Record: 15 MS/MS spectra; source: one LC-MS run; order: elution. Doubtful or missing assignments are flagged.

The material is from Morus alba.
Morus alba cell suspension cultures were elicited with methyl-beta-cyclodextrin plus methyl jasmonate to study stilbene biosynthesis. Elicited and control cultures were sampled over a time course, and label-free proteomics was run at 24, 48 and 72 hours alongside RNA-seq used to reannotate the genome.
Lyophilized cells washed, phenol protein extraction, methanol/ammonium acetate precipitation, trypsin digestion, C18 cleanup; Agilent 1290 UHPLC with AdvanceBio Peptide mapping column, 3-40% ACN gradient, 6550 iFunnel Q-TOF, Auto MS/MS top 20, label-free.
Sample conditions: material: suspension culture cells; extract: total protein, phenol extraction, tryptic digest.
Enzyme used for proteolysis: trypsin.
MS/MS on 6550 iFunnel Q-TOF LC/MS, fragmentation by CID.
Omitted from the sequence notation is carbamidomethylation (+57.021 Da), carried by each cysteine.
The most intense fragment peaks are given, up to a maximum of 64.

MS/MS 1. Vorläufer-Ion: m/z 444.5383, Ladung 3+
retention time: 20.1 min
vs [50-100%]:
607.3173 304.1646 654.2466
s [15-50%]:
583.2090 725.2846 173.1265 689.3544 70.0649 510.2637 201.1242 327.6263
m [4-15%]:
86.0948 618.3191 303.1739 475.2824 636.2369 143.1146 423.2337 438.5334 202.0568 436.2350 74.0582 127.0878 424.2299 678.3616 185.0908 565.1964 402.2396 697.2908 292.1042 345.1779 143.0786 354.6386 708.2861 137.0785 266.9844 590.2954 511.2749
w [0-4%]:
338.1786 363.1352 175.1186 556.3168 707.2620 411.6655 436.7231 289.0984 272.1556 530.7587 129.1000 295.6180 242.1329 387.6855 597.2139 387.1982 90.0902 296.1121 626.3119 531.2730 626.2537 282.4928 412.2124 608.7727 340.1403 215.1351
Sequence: HTGDGDAAPSFTR (prob. 99%)
Fragment assignments: 70.0649 -> imm(P), 175.1186 -> y1, 185.0908 -> int(PS), 292.1042 -> b6^2, 304.1646 -> y5^2, 327.6263 -> b7^2, 411.6655 -> b9^2, 423.2337 -> y3, 438.5334 -> precursor-18^3, 510.2637 -> y4, 565.1964 -> b6-18, 583.2090 -> b6, 590.2954 -> y5-17, 607.3173 -> y5, 626.2537 -> a7, 636.2369 -> b7-18, 654.2466 -> b7, 678.3616 -> y6, 697.2908 -> a8, 725.2846 -> b8

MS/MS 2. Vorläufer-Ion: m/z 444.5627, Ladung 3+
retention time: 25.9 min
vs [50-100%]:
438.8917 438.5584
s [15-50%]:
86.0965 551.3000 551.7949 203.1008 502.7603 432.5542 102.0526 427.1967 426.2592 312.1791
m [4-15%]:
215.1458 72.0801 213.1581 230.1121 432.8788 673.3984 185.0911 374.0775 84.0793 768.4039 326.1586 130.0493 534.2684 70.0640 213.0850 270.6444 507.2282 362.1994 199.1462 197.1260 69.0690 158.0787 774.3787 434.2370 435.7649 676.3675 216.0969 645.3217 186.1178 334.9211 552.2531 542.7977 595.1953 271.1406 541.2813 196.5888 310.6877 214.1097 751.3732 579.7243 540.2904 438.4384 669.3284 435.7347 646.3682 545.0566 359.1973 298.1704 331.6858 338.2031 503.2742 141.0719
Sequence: ETPHVVELDHR (prob. 99%)
Fragment assignments: 70.0640 -> imm(P), 72.0801 -> imm(V), 86.0965 -> imm(L/I), 199.1462 -> int(VV), 203.1008 -> a2, 213.0850 -> b2-18, 214.1097 -> y3^2, 270.6444 -> y4^2, 312.1791 -> y2, 326.1586 -> y5-18^2, 427.1967 -> y3, 434.2370 -> y7^2, 438.5584 -> precursor-18^3, 438.8917 -> precursor-17^3, 502.7603 -> y8^2, 540.2904 -> y4, 551.3000 -> y9^2, 669.3284 -> y5, 751.3732 -> y6-17, 768.4039 -> y6, 774.3787 -> b7-18

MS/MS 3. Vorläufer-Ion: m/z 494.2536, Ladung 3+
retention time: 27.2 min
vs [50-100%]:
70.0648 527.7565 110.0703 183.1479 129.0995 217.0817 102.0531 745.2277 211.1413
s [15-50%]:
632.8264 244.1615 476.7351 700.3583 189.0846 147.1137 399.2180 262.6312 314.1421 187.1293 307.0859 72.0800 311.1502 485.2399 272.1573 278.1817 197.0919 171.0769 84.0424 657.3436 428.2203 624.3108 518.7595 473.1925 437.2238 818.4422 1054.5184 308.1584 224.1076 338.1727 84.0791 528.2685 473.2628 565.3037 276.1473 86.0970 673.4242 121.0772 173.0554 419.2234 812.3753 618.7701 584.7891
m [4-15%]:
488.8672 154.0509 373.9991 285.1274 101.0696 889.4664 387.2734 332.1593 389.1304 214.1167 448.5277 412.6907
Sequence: SEPIPEQNNEPVK (prob. 80%)
Fragment assignments: 70.0648 -> imm(P), 72.0800 -> imm(V), 84.0791 -> imm(K-17), 86.0970 -> imm(L/I), 101.0696 -> imm(Q), 102.0531 -> imm(E), 147.1137 -> y1, 189.0846 -> a2, 217.0817 -> b2, 518.7595 -> y9-18^2, 527.7565 -> y9^2, 624.3108 -> y11-17^2, 632.8264 -> y11^2, 700.3583 -> y6, 1054.5184 -> y9

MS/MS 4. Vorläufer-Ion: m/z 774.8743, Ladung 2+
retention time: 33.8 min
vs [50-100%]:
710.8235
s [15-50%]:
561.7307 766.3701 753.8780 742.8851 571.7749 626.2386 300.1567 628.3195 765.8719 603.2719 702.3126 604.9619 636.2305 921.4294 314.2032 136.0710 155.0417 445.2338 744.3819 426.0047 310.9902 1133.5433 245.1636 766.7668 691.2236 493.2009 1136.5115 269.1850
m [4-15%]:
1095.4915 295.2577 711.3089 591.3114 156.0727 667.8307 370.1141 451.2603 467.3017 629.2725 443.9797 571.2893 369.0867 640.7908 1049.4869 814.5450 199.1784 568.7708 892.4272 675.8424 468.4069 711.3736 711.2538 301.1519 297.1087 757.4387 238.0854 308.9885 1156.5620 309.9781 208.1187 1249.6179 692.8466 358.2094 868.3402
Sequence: EGIISQM(+15.99)VETSPNK (prob. 90%)
Fragment assignments: 300.1567 -> b3, 358.2094 -> y3, 445.2338 -> y4, 568.7708 -> y10^2, 628.3195 -> b6, 765.8719 -> precursor-18^2, 766.3701 -> precursor-17^2, 921.4294 -> y8, 1049.4869 -> y9, 1136.5115 -> y10, 1249.6179 -> y11

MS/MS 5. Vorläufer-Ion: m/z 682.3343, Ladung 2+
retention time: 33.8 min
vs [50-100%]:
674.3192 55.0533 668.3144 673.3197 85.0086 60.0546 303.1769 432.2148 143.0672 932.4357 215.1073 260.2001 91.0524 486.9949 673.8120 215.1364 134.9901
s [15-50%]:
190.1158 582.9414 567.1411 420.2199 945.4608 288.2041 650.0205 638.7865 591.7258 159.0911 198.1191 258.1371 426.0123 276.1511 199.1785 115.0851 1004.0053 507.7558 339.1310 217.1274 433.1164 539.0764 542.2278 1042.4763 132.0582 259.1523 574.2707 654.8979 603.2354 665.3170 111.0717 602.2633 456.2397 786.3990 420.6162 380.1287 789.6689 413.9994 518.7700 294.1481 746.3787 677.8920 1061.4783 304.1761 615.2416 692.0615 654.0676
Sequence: RFDAEVVDEAGR (prob. 90%)
Fragment assignments: 303.1769 -> y3, 304.1761 -> b2, 432.2148 -> y4, 602.2633 -> b5-17, 673.3197 -> precursor-18^2, 673.8120 -> precursor-17^2, 932.4357 -> b8, 945.4608 -> y9, 1042.4763 -> y10-18, 1061.4783 -> b9

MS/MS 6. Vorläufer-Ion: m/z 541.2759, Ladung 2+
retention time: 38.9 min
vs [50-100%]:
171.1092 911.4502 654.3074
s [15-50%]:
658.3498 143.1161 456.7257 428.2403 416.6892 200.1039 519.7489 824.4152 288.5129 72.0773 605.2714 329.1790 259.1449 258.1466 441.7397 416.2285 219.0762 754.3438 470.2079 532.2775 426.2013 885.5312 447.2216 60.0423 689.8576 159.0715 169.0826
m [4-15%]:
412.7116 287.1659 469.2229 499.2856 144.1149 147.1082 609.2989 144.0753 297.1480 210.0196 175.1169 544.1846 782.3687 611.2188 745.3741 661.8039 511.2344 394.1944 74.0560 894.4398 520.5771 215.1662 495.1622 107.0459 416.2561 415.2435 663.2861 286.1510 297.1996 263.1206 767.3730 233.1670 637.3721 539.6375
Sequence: AVSGLANMYR (prob. 99%)
Fragment assignments: 143.1161 -> a2, 175.1169 -> y1, 258.1466 -> b3, 412.7116 -> y7^2, 447.2216 -> y8-18^2, 469.2229 -> y3, 499.2856 -> b6, 532.2775 -> precursor-18^2, 654.3074 -> y5, 767.3730 -> y6, 824.4152 -> y7, 911.4502 -> y8

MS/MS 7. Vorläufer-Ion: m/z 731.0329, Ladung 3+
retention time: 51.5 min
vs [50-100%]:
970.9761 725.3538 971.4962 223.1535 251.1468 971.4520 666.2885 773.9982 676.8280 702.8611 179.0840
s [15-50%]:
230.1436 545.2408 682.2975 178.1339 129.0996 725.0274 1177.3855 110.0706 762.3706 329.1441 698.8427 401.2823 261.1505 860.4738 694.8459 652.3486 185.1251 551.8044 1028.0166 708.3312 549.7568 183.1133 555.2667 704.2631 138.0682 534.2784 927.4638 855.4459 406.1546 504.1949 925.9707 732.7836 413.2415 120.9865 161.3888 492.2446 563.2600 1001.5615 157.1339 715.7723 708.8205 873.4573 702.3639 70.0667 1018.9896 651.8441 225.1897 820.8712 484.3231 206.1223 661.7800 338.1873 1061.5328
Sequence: HLSATYDTAETKDDIELLR (prob. 90%)
Fragment assignments: 110.0706 -> imm(H), 223.1535 -> a2, 251.1468 -> b2, 338.1873 -> b3, 401.2823 -> y3, 492.2446 -> b5-18, 545.2408 -> b10^2, 551.8044 -> y9^2, 651.8441 -> y11^2, 652.3486 -> y11^2 13C, 702.3639 -> y12^2, 708.3312 -> b13-18^2, 708.8205 -> b13-17^2, 725.0274 -> precursor-18^3, 725.3538 -> precursor-17^3, 855.4459 -> y7-18, 873.4573 -> y7, 927.4638 -> y16^2, 970.9761 -> y17^2, 1001.5615 -> y8, 1018.9896 -> y18-17^2

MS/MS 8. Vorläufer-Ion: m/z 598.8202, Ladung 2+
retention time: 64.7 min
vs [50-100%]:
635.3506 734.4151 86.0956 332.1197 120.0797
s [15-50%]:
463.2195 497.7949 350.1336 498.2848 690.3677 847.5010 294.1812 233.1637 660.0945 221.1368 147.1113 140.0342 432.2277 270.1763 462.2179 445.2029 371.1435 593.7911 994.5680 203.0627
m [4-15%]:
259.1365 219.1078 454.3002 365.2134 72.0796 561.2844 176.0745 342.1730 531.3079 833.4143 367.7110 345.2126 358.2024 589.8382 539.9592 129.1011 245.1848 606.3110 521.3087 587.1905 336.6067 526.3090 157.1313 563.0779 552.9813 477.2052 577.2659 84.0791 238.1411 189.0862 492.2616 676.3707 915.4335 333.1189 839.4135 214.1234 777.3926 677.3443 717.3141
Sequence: DSFLVNGVAFK (prob. 99%)
Fragment assignments: 72.0796 -> imm(V), 84.0791 -> imm(K-17), 86.0956 -> imm(L/I), 120.0797 -> imm(F), 129.1011 -> y1-18, 147.1113 -> y1, 203.0627 -> b2, 294.1812 -> y2, 332.1197 -> b3-18, 350.1336 -> b3, 365.2134 -> y3, 367.7110 -> y7^2, 445.2029 -> b4-18, 463.2195 -> b4, 497.7949 -> y9^2, 521.3087 -> y5, 635.3506 -> y6, 734.4151 -> y7, 847.5010 -> y8, 994.5680 -> y9

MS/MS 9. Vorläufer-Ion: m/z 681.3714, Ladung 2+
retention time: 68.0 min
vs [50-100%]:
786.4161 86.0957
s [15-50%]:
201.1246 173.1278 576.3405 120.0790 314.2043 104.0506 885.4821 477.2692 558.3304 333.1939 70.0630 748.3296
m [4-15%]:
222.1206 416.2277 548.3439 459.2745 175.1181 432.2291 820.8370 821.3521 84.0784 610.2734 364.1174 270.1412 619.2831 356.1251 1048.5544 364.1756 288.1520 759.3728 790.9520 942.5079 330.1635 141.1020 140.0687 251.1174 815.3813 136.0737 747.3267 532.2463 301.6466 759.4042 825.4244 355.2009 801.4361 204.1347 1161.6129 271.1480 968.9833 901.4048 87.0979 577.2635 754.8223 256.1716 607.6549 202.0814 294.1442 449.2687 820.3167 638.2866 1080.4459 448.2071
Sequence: SILYVPAVSPMGK (prob. 90%)
Fragment assignments: 70.0630 -> imm(P), 86.0957 -> imm(L/I), 87.0979 -> imm(L/I) 13C, 104.0506 -> imm(M), 136.0737 -> imm(Y), 173.1278 -> a2, 201.1246 -> b2, 204.1347 -> y2, 314.2043 -> b3, 432.2291 -> y4, 477.2692 -> b4, 548.3439 -> a5, 558.3304 -> b5-18, 576.3405 -> b5, 786.4161 -> y8, 885.4821 -> y9, 1048.5544 -> y10, 1161.6129 -> y11

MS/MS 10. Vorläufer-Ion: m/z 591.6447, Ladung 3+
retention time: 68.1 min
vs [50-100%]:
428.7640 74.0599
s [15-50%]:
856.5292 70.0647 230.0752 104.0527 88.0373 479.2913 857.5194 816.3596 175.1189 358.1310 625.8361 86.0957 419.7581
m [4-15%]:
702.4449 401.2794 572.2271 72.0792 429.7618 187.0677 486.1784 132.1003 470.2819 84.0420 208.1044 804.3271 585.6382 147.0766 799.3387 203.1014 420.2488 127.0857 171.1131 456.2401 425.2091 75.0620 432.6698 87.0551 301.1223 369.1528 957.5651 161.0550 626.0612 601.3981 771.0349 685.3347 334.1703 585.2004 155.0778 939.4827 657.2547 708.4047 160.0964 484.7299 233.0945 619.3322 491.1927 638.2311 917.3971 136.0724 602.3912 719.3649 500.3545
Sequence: NDQVDIMTPGTTVILR (prob. 99%)
Fragment assignments: 70.0647 -> imm(P), 72.0792 -> imm(V), 74.0599 -> imm(T), 75.0620 -> imm(T) 13C, 86.0957 -> imm(L/I), 87.0551 -> a1, 88.0373 -> imm(D), 104.0527 -> imm(M), 175.1189 -> y1, 203.1014 -> int(TT), 230.0752 -> b2, 233.0945 -> int(MT), 358.1310 -> b3, 401.2794 -> y3, 419.7581 -> y8-18^2, 420.2488 -> y8-17^2, 428.7640 -> y8^2, 456.2401 -> int(QVDI), 470.2819 -> y9-18^2, 479.2913 -> y9^2, 500.3545 -> y4, 572.2271 -> b5, 585.6382 -> precursor-18^3, 601.3981 -> y5, 702.4449 -> y6, 708.4047 -> y13^2, 799.3387 -> b7-17, 816.3596 -> b7, 856.5292 -> y8, 917.3971 -> b8, 957.5651 -> y9

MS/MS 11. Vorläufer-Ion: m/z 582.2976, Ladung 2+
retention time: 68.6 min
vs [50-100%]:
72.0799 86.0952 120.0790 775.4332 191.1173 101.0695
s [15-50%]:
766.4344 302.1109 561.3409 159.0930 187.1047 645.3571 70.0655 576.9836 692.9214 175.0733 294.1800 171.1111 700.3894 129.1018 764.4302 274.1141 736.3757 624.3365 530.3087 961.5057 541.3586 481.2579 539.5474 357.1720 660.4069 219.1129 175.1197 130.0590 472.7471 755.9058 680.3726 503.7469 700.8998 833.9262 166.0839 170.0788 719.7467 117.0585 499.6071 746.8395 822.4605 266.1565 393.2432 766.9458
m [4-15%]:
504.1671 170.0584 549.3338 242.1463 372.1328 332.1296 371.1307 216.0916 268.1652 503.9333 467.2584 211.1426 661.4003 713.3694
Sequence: DSWDVPAVFK (prob. 90%)
Fragment assignments: 70.0655 -> imm(P), 72.0799 -> imm(V), 120.0790 -> imm(F), 129.1018 -> y1-18, 159.0930 -> imm(W), 175.0733 -> a2, 268.1652 -> int(VPA), 294.1800 -> y2, 371.1307 -> b3-18, 393.2432 -> y3, 472.7471 -> y8-17^2, 481.2579 -> y8^2, 504.1671 -> b4, 561.3409 -> y5, 660.4069 -> y6, 775.4332 -> y7, 961.5057 -> y8

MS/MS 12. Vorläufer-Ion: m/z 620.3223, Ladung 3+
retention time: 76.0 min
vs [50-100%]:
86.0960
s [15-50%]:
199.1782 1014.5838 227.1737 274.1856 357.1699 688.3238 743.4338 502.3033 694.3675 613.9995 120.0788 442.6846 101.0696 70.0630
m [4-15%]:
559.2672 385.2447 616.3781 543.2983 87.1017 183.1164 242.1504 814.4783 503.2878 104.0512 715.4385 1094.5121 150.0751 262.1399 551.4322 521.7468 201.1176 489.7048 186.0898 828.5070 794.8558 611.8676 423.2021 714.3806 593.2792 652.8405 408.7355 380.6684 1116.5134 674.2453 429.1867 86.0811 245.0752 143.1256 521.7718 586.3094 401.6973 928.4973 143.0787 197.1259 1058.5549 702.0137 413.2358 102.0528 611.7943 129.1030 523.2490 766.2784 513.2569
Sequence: IQDPSFIDEAQLIDVR (prob. 99%)
Fragment assignments: 70.0630 -> imm(P), 86.0960 -> imm(L/I), 101.0696 -> imm(Q), 102.0528 -> imm(E), 120.0788 -> imm(F), 242.1504 -> b2, 274.1856 -> y2, 357.1699 -> b3, 502.3033 -> y4, 523.2490 -> b5-18, 586.3094 -> y10^2, 688.3238 -> b6, 694.3675 -> y12-18^2, 743.4338 -> y6, 814.4783 -> y7, 1058.5549 -> y9, 1116.5134 -> b10

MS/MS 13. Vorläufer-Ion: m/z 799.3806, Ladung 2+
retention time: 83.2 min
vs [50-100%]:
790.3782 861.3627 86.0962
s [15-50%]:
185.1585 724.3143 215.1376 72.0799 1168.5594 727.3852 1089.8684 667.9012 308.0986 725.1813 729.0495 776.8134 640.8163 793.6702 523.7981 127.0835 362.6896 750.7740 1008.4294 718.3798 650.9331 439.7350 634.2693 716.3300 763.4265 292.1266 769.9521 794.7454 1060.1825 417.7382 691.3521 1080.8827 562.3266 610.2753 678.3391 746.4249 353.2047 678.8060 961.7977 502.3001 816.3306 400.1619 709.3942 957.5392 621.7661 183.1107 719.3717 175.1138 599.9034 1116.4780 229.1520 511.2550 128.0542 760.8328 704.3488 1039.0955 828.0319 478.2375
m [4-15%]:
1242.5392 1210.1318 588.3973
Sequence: ELLSFFHDMATMR (prob. 90%)
Fragment assignments: 86.0962 -> imm(L/I), 215.1376 -> a2, 478.2375 -> y4, 621.7661 -> y10^2, 719.3717 -> b6-18, 724.3143 -> y6, 790.3782 -> precursor-18^2, 861.3627 -> y7, 1008.4294 -> y8, 1242.5392 -> y10

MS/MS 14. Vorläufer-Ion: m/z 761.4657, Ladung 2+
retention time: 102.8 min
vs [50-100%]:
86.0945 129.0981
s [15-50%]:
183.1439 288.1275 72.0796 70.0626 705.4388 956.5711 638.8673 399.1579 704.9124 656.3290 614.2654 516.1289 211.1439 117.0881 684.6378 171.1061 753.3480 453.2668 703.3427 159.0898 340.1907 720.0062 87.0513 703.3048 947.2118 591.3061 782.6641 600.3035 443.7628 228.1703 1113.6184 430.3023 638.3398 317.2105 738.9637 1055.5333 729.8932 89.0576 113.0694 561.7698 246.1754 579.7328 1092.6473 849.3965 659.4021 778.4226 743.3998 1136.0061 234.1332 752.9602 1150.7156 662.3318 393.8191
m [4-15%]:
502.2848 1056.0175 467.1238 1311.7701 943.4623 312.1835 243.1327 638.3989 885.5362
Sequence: LPIELANLVEIAVK (prob. 90%)
Fragment assignments: 70.0626 -> imm(P), 72.0796 -> imm(V), 86.0945 -> imm(L/I), 211.1439 -> b2, 228.1703 -> y2-18, 246.1754 -> y2, 317.2105 -> y3, 430.3023 -> y4, 453.2668 -> b4, 704.9124 -> y13^2, 752.9602 -> precursor-17^2, 885.5362 -> y8, 956.5711 -> y9, 1092.6473 -> b10, 1311.7701 -> y12

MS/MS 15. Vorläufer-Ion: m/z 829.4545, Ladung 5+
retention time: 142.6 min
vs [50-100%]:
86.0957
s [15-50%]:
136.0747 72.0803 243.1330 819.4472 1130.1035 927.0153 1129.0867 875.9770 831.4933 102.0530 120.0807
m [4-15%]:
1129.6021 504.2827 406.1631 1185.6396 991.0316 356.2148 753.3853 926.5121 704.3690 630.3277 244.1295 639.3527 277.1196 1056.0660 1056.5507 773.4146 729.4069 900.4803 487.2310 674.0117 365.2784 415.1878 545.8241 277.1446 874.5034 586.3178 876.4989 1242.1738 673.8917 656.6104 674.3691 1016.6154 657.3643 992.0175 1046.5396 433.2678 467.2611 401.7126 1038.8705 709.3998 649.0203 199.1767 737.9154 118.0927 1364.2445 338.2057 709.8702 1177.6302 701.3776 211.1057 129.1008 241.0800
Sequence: ELLFTAPGALQYLSGVILFEETLYQSTAAGKPFVEVLK (prob. 90%)
Fragment assignments: 72.0803 -> imm(V), 86.0957 -> imm(L/I), 102.0530 -> a1, 120.0807 -> imm(F), 129.1008 -> y1-18, 136.0747 -> imm(Y), 243.1330 -> b2, 244.1295 -> int(SGV), 277.1196 -> int(FE), 338.2057 -> b3-18, 356.2148 -> b3, 406.1631 -> int(FEE), 467.2611 -> int(PGALQ), 586.3178 -> b5-18, 630.3277 -> int(PGALQY), 657.3643 -> b6-18, 673.8917 -> y13^2, 729.4069 -> y14-17^2, 737.9154 -> y14^2, 819.4472 -> y15^2, 831.4933 -> y7, 900.4803 -> b9, 926.5121 -> y17^2, 927.0153 -> y17^2 13C, 991.0316 -> y18^2, 1016.6154 -> y9, 1046.5396 -> y19-18^2, 1129.0867 -> y20^2, 1185.6396 -> y21^2, 1242.1738 -> y22^2